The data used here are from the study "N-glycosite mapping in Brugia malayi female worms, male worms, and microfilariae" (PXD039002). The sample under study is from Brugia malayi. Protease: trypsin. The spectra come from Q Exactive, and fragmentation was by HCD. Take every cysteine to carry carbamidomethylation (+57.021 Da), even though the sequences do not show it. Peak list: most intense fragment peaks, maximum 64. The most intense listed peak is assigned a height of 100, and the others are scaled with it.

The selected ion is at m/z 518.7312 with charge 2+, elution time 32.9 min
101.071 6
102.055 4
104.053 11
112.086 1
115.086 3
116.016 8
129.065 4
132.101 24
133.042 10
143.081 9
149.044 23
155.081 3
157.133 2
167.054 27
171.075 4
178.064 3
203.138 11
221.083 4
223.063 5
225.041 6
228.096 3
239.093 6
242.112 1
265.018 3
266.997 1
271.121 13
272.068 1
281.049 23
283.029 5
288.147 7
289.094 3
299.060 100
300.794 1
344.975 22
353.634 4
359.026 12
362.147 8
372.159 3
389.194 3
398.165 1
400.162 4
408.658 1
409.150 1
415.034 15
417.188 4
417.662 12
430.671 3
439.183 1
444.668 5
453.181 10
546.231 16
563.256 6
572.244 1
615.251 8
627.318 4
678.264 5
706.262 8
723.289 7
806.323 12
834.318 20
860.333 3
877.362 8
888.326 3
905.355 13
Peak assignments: {"y1": 132.101, "y2": 203.138, "b2": 288.147, "b3": 417.188, "b4": 546.231, "b5": 706.262, "b5(2+)": 353.634, "b6": 834.318, "b6(2+)": 417.662, "b7": 905.355, "b7(2+)": 453.181, "b2-NH3": 271.121, "b3-NH3": 400.162, "b6-H2O(2+)": 408.658, "b6-NH3(2+)": 409.150, "b7-NH3": 888.326, "b7-NH3(2+)": 444.668, "a3": 389.194, "a5": 678.264, "a6": 806.323, "a7": 877.362, "imm(Q)": 101.071, "imm(E)": 102.055, "imm(M)": 104.053, "imm(R-NH3)": 112.086, "imm(C(cam))": 133.042}
Best hit: MREECQAL
Estimated confidence: 99%
Mods: only the fixed ones; Molecular formula: C40H69N13O15S2; Precursor error: +0.1 ppm; Bonds covered: 6 of 7; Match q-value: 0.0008; Precursor neutral mass: 1035.448 Da; Cleavage: one end was not made by the enzyme; Order taken from the database: M1-R2